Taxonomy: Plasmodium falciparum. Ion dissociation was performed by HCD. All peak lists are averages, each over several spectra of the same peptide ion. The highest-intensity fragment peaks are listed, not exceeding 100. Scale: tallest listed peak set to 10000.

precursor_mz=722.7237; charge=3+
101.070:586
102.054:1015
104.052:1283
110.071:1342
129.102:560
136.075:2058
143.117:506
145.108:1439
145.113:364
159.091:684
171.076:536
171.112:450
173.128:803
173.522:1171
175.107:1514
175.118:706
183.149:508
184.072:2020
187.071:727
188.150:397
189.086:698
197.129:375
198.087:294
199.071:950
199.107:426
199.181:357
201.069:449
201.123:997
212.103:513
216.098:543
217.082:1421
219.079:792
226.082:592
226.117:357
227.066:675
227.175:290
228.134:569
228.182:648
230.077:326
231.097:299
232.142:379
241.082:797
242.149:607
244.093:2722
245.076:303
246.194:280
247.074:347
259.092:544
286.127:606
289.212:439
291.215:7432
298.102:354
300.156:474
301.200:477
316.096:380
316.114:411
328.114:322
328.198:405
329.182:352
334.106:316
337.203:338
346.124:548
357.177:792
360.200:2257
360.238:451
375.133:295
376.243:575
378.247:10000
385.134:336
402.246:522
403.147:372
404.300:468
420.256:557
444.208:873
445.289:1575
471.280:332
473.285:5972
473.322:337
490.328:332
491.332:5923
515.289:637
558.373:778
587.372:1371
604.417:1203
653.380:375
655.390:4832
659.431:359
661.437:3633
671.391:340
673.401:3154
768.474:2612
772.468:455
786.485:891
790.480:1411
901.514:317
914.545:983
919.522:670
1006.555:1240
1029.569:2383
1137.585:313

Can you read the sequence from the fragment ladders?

For the precursor at m/z 722.7237 in charge state 3+, the neutral mass is 2165.149 Da.

y series | from C-terminus | start H2O + H+ (19.018):
y1 291.215: +272.197 = K(+144.10)
y2 378.247: +87.032 = S
y3 491.332: +113.085 = L/I
y4 604.417: +113.085 = L/I
y5 661.437: +57.020 = G
y6 790.480: +129.043 = E
y7 919.522: +129.042 = E
y8 1006.555: +87.033 = S
Delta (MH+ - last y): 1159.60 = residues left unassigned

With a proton (1.007) as the starting point, the b ladder from the N-terminus reads:
b1 232.142: +231.135 = S with the terminal +144.10
b2 360.200: +128.058 = Q
b3 473.285: +113.085 = L/I
b5 673.401: +200.116 = maybe L/I + S, or T + V; order not shown
b6 786.485: +113.084 = L/I
b7 914.545: +128.060 = Q
b8 1029.569: +115.024 = D

Joining the ladders at b 1029.569 and y 1006.555: 131.04 = M

These singly charged ions give only part of the sequence: (+144.10)-SQL[200.116]LQDMSEEGLLSK(+144.10). Each L may be isoleucine.

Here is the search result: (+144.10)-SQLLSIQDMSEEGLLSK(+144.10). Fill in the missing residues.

Gap 200.116 -> LS (200.116)
Its calculated mass is 2165.149 Da, and the precursor gives 2165.149.

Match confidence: 0.99
Fragment ions:
- 291.215: y1
- 378.247: y2
- 491.332: y3
- 604.417: y4
- 661.437: y5
- 790.480: y6
- 919.522: y7
- 1006.555: y8
- 232.142: b1
- 360.200: b2
- 473.285: b3
- 673.401: b5
- 786.485: b6
- 914.545: b7
- 1029.569: b8
- 360.238: y2-H2O
- 473.322: y3-H2O
- 772.468: y6-H2O
- 901.514: y7-H2O
- 655.390: b5-H2O
- 768.474: b6-H2O
- 445.289: a3
- 143.117: GL-CO internal
- 171.112: GL internal
- 173.128: LS-CO internal
- 187.071: EG internal
- 189.086: SE-CO internal
- 199.071: SE-H2O internal
- 199.181: LL-CO internal
- 201.069: MS-H2O internal
- 201.123: LS internal
- 216.098: QD-CO internal
- 217.082: SE internal
- 219.079: MS internal
- 227.175: LL internal
- 231.097: EE-CO internal
- 241.082: EE-H2O internal
- 242.149: QL internal
- 244.093: QD internal
- 247.074: DM internal
- 259.092: EE internal
- 298.102: EEG-H2O internal
- 300.156: EGL internal
- 316.096: DMS-H2O internal
- 316.114: EEG internal
- 328.114: SEE-H2O internal
- 329.182: SIQ internal
- 334.106: DMS internal
- 346.124: SEE internal
- 357.177: IQD internal
- 375.133: QDM internal
- 403.147: SEEG internal
- 444.208: SIQD internal
- 101.070: imm. Q
- 102.054: imm. E
- 104.052: imm. M
- 145.108: whole tag